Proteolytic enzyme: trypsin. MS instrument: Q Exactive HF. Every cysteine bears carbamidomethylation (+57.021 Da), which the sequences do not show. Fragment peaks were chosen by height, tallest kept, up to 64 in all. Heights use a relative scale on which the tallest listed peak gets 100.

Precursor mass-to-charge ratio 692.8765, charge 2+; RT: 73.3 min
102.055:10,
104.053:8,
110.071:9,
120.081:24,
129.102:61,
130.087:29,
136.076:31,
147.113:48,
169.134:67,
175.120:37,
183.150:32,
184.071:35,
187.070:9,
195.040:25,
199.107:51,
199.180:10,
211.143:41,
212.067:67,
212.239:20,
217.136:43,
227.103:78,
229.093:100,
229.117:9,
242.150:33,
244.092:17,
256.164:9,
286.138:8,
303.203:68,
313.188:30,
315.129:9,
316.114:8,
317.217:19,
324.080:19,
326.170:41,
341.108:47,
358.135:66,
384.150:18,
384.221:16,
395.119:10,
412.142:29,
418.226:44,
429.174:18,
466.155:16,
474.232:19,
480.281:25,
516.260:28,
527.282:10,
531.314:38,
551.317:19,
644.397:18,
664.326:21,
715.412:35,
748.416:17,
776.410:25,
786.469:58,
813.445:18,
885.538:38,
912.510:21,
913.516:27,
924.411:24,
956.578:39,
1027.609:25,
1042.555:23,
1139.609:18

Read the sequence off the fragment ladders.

The uncharged mass of the precursor at m/z 692.8765 (2+) is 1383.738 Da.

For the y series, read from the C-terminus and start from water plus a proton (19.018):
y1 147.113: +128.095 = K
y ion 303.203: +156.090 = a gap that may be R, or G + V (this step gives no order)
y ion 418.226: +115.023 = D
y ion 531.314: +113.088 = L/I
y ion 644.397: +113.083 = L/I
y ion 786.469: +142.072 = maybe A + A
y ion 885.538: +99.069 = V
y ion 956.578: +71.040 = A
y ion 1027.609: +71.031 = A
Spacing between the final y ion and MH+: 357.14 = a stretch of undetermined residues

b series (read from the N-terminus; start 1.007, a proton):
b2 229.093: +228.086 = a gap that may be M + P, or N + N (this step gives no order)
b3 358.135: +129.042 = E
b4 429.174: +71.039 = A

Reading, N- to C-terminus: {228.086}EAAV{142.072}LLD{156.090}K (unresolved stretches are given as masses). I and L are not distinguished.

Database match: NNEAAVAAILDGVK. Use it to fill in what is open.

- NN: calculated 228.086, observed 228.086
- AA: calculated 142.074, observed 142.072
- GV: calculated 156.090, observed 156.090
Peptide mass: 1383.736 Da (calculated).

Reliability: high
Peak identities: {"immonium E": 102.055, "y1-18": 129.102, "y1-17": 130.087, "y1": 147.113, "b2-17": 212.067, "b2": 229.093, "int AAV": 242.150, "int AAI": 256.164, "int LDG": 286.138, "y3": 303.203, "int AAVA": 313.188, "int NEA": 315.129, "b3-17": 341.108, "b3": 358.135, "b4-17": 412.142, "y4": 418.226, "b4": 429.174, "y5": 531.314, "y6": 644.397, "y8": 786.469, "y9": 885.538, "y10": 956.578, "y11": 1027.609}